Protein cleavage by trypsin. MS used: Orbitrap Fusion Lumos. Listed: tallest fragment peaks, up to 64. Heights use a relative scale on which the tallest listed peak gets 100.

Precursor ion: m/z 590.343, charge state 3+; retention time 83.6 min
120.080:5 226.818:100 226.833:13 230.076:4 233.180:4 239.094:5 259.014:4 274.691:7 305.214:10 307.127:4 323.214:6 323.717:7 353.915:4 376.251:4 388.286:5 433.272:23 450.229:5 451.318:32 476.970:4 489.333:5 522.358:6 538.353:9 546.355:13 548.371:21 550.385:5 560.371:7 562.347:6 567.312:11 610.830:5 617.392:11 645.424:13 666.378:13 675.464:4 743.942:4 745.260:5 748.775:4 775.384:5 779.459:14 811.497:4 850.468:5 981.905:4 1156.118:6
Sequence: [TMTpro]-FDVIVMDPPK[TMTpro]
Confidence: firm
Next best: none close
PTMs: a TMTpro tag on the N-terminus and a TMTpro tag on K10 | Elemental formula: C70[13C]14H135N13[15N]4O21S | Monoisotopic mass: 1768.0090 Da | Matched intensity: 31% | Backbone bonds with an ion: 6 of 9 | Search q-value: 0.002 | Precursor neutral mass: 1768.007 Da | Order taken from the database: F1-D2, V5-D7
Ion assignments: 451.318 y1 | 548.371 y2 | 274.691 y2²⁺ | 645.424 y3 | 323.214 y3²⁺ | 567.312 b2 | 666.378 b3 | 779.459 b4 | 120.080 imm F | 305.214 whole tag